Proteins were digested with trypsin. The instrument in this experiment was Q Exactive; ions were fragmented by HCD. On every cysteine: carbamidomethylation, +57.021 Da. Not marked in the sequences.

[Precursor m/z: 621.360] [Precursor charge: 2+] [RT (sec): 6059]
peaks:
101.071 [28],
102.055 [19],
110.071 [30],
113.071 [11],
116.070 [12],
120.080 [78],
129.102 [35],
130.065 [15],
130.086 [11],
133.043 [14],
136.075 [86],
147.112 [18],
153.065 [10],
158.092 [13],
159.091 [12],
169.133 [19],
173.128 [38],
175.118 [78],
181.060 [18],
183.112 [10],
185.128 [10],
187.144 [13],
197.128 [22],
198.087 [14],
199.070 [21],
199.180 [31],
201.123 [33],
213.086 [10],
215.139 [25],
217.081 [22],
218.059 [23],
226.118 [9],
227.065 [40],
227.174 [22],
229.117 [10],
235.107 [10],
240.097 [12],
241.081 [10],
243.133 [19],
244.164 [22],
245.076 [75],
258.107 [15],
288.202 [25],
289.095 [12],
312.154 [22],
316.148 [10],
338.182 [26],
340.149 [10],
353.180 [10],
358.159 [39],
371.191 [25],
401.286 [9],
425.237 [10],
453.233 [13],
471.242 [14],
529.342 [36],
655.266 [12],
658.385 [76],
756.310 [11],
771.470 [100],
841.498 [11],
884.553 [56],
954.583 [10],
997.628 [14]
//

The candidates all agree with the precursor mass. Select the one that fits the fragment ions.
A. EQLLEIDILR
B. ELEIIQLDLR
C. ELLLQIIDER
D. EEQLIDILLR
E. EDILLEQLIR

It is E, EDILLEQLIR. b and y ions matched: 5 for A, 3 for B, 2 for C, 3 for D and 11 for E.

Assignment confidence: 99%
Identified fragments: 175.118 (y1) | 288.202 (y2) | 401.286 (y3) | 529.342 (y4) | 658.385 (y5) | 771.470 (y6) | 884.553 (y7) | 997.628 (y8) | 245.076 (b2) | 358.159 (b3) | 471.242 (b4) | 158.092 (y1-NH3) | 227.065 (b2-H2O) | 340.149 (b3-H2O) | 453.233 (b4-H2O) | 102.055 (a1) | 217.081 (a2) | 199.180 (internal-IL-CO) | 201.123 (internal-DI-CO) | 215.139 (internal-LE-CO) | 227.174 (internal-IL) | 229.117 (internal-DI) | 240.097 (internal-EQ-H2O) | 243.133 (internal-LE) | 258.107 (internal-EQ) | 353.180 (internal-LEQ-H2O) | 371.191 (internal-LEQ) | 101.071 (imm(Q))